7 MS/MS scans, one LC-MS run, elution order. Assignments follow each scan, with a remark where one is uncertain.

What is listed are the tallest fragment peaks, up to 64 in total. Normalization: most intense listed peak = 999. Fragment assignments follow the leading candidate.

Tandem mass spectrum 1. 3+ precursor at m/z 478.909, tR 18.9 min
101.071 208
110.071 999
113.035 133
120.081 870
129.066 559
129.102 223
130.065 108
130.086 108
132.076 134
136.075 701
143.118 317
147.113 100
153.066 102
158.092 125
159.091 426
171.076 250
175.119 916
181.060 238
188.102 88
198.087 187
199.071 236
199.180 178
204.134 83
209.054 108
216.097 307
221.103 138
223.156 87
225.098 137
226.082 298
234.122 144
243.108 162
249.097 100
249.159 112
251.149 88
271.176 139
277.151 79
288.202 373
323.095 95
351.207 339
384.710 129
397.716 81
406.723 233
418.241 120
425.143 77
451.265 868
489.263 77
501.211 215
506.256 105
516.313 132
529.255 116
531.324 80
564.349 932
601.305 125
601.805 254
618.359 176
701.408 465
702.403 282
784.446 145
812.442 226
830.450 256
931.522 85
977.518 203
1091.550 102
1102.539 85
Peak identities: 101.071 Imm-Q; 110.071 Imm-H; 120.081 Imm-F; 136.075 Imm-Y; 158.092 y1-NH3; 175.119 y1; 188.102 a2; 198.087 b2-H2O; 199.071 b2-NH3; 216.097 b2; 223.156 int HL-CO; 243.108 int NQ; 249.159 int LY-CO; 251.149 int HL; 271.176 y2-NH3; 277.151 int LY; 288.202 y2; 351.207 y5++; 406.723 y6-H2O++; 451.265 y3; 489.263 y7++; 564.349 y4; 601.305 y9-H2O++; 601.805 y9-NH3++; 701.408 y5; 812.442 y6-H2O; 830.450 y6; 977.518 y7; 1091.550 y8
Candidates:
* TNQNFT[Formyl]HLYLR (0.90)
Explained intensity: 63% | Bonds covered: 9 of 10

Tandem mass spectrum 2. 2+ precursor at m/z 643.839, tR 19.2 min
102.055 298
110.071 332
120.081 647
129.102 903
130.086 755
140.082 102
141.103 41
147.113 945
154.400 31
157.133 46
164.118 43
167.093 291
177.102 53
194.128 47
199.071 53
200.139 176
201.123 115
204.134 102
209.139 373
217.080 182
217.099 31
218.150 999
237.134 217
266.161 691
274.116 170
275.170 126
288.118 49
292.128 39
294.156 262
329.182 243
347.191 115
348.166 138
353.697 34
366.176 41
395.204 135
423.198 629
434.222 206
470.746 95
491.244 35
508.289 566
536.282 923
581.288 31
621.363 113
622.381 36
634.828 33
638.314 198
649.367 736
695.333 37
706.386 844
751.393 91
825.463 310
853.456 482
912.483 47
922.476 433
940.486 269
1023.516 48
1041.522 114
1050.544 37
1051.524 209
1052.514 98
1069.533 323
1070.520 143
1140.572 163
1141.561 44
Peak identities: 102.055 Imm-E; 110.071 Imm-H; 120.081 Imm-F; 129.102 y1-H2O; 130.086 y1-NH3; 147.113 y1; 199.071 int SE-H2O; 200.139 y2-H2O; 201.123 y2-NH3; 209.139 a2; 217.080 int SE; 218.150 y2; 237.134 b2; 274.116 int GFS-H2O; 288.118 int SEA; 292.128 int GFS; 329.182 y3-H2O; 347.191 y3; 353.697 b6++; 395.204 a3; 423.198 b3; 434.222 y4; 470.746 b8++; 508.289 a4; 536.282 b4; 581.288 y5; 634.828 p-H2O++; 638.314 y6; 649.367 b5; 706.386 b6; 751.393 y7; 825.463 a7; 853.456 b7; 922.476 b8-H2O; 940.486 b8; 1050.544 y9; 1051.524 b9-H2O; 1069.533 b9; 1140.572 b10
Candidates:
* HVE[Carbamidomethyl]ILGFSEAK (0.65)
* something unlisted (0.35)

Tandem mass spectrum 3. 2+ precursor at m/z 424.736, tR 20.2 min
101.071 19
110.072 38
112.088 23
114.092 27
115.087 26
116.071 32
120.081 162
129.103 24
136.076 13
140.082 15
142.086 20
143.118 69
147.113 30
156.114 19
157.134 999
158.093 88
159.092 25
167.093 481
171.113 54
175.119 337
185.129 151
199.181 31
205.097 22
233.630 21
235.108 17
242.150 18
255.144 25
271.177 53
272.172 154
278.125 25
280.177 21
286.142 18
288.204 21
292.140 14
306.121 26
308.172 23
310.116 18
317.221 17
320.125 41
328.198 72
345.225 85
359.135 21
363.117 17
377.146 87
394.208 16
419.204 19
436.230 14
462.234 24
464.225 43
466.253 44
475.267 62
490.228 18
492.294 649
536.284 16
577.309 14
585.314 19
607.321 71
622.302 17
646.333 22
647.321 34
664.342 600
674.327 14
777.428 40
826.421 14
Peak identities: 112.088 Imm-R-NH3; 120.081 Imm-F; 143.118 int LG-CO; 157.134 a2; 158.093 y1-NH3; 171.113 int LG; 175.119 y1; 185.129 b2; 205.097 int FG; 242.150 b3; 271.177 y2-NH3; 286.142 int LGD; 288.204 y2; 320.125 int GDF; 328.198 y3-NH3; 345.225 y3; 377.146 int GDFG; 475.267 y4-NH3; 492.294 y4; 607.321 y5; 646.333 y6-H2O; 647.321 y6-NH3; 664.342 y6; 777.428 y7
Candidates:
* ALGDFGIR (0.99)
Explained intensity: 72% | Bonds covered: 7 of 7

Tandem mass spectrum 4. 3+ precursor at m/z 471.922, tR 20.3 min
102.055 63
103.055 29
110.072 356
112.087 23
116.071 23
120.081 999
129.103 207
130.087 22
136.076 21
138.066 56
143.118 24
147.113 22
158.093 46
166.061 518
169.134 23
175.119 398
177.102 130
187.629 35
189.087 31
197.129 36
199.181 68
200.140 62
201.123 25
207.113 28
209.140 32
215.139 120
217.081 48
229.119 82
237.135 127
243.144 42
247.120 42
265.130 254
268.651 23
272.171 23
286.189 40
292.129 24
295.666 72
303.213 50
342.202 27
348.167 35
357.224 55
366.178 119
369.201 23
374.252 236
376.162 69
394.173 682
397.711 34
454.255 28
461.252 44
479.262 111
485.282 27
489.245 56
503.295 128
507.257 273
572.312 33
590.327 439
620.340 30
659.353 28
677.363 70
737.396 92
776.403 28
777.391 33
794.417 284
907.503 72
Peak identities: 102.055 Imm-E; 110.072 Imm-H; 112.087 Imm-R-NH3; 120.081 Imm-F; 138.066 a1; 158.093 y1-NH3; 166.061 b1; 175.119 y1; 187.629 y3++; 189.087 int SE-CO; 200.140 int AK; 201.123 int VE-CO; 217.081 int SE; 229.119 int VE; 237.135 a2; 243.144 y4-H2O++; 247.120 b2-H2O; 265.130 b2; 286.189 y2-NH3; 292.129 int GFS; 295.666 y5++; 303.213 y2; 342.202 int VEI; 357.224 y3-NH3; 366.178 a3; 369.201 y6++; 374.252 y3; 376.162 b3-H2O; 394.173 b3; 397.711 y7++; 454.255 y8++; 479.262 a4; 485.282 y4-H2O; 489.245 b4-H2O; 503.295 y4; 507.257 b4; 572.312 y5-H2O; 590.327 y5; 620.340 b5; 659.353 b6-H2O; 677.363 b6; 737.396 y6; 776.403 y7-H2O; 777.391 y7-NH3; 794.417 y7; 907.503 y8
Candidates:
* [Formyl]-HVEILGFSEAKR (0.90)
Explained intensity: 87% | Bonds covered: 11 of 11

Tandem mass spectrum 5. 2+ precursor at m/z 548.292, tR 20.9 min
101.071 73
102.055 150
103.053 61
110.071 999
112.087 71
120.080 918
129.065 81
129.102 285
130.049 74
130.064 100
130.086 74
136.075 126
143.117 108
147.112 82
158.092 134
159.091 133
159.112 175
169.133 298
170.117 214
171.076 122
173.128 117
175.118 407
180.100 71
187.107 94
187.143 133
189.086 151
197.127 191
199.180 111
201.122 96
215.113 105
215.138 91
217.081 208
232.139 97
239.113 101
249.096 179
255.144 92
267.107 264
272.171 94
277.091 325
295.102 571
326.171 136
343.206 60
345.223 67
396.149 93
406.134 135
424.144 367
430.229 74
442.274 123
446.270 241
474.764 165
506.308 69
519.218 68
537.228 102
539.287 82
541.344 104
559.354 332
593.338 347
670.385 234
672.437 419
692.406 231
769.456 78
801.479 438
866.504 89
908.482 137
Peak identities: 102.055 Imm-E; 110.071 Imm-H; 112.087 Imm-R-NH3; 130.049 a1; 158.092 y1-NH3; 175.118 y1; 187.143 int LT-CO; 197.127 int LT-H2O; 215.113 y2-NH3; 215.138 int LT; 232.139 y2; 267.107 a2; 277.091 b2-H2O; 295.102 b2; 345.223 y3; 396.149 a3; 406.134 b3-H2O; 424.144 b3; 446.270 y4; 519.218 b4-H2O; 537.228 b4; 539.287 p-H2O++; 541.344 y5-H2O; 559.354 y5; 672.437 y6; 801.479 y7
Candidates:
* [Formyl]-EHELLTIGR (0.85)
* something unlisted (0.15)
Explained intensity: 51% | Bonds covered: 7 of 8

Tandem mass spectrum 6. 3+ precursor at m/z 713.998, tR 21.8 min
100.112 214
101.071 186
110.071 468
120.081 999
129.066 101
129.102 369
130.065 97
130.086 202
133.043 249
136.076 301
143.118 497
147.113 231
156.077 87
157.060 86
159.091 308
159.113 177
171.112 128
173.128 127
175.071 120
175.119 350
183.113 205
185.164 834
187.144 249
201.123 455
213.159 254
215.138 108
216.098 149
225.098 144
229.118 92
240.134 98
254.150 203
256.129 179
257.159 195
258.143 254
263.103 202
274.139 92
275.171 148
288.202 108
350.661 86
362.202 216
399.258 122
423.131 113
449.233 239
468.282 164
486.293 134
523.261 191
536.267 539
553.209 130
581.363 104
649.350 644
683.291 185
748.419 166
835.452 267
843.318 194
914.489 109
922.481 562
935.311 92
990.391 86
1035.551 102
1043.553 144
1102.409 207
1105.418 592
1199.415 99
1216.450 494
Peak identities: 101.071 Imm-Q; 110.071 Imm-H; 120.081 Imm-F; 129.102 y1-H2O; 130.086 y1-NH3; 133.043 Imm-C(cam); 143.118 a2; 147.113 y1; 157.060 int SS-H2O; 171.112 b2; 173.128 int LS-CO; 175.071 int SS; 183.113 int LS-H2O; 185.164 int VL-CO; 201.123 int LS; 213.159 int VL; 216.098 int SQ; 225.098 int SH; 229.118 int DI; 240.134 b3-H2O; 256.129 int SSV-H2O; 257.159 y2-H2O; 258.143 b3; 263.103 int FD; 274.139 int SSV; 275.171 y2; 362.202 y3; 423.131 int C[Carbamidomethyl]FD; 449.233 y4; 523.261 b5; 536.267 y5; 553.209 b9++; 649.350 y6; 683.291 b6; 748.419 y7; 835.452 y8; 843.318 b7; 922.481 y9; 990.391 b8; 1105.418 b9
Candidates:
* GLSHQC[Carbamidomethyl]C[Carbamidomethyl]FDISSVLSSSQK (0.99)
Explained intensity: 73% | Bonds covered: 16 of 18

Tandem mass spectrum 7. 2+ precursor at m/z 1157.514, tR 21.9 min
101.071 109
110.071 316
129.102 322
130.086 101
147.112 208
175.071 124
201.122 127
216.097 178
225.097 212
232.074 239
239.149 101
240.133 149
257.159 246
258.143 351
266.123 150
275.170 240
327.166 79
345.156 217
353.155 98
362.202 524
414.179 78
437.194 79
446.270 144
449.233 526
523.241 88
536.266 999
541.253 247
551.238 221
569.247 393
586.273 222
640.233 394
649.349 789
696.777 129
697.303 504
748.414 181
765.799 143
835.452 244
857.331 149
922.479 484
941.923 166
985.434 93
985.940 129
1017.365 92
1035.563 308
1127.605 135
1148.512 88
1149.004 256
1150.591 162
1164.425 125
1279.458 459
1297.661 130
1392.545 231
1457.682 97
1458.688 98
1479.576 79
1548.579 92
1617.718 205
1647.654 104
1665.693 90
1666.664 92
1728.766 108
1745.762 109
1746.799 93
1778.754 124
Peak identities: 101.071 Imm-Q; 110.071 Imm-H; 129.102 y1-H2O; 130.086 y1-NH3; 147.112 y1; 175.071 int SS; 201.122 int LS; 216.097 int SQ; 225.097 int SH; 232.074 b2; 257.159 y2-H2O; 258.143 y2-NH3; 266.123 int HQ; 275.170 y2; 345.156 b3; 353.155 int SHQ; 362.202 y3; 414.179 b4-H2O; 449.233 y4; 536.266 y5; 541.253 a5; 551.238 b5-H2O; 569.247 b5; 640.233 b10++; 649.349 y6; 696.777 b11++; 697.303 b6; 748.414 y7; 835.452 y8; 857.331 b7; 922.479 y9; 941.923 y16++; 985.434 y17++; 985.940 y17++ iso1; 1017.365 b8; 1035.563 y10; 1148.512 p-H2O++; 1149.004 p-NH3++; 1150.591 y11; 1164.425 b9; 1279.458 b10; 1297.661 y12; 1392.545 b11; 1457.682 y13; 1458.688 y13 iso1; 1479.576 b12; 1617.718 y14; 1647.654 b14-H2O; 1728.766 y15-NH3; 1745.762 y15; 1778.754 b15
Candidates:
* C[Propionamide]GLSHQC[Carbamidomethyl]C[Carbamidomethyl]FDISSVLSSSQK (0.75)
* something unlisted (0.25)

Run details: The sample was obtained from Mus musculus. Proteins were subjected to digestion with trypsin. Instrument: Q Exactive HF, HCD.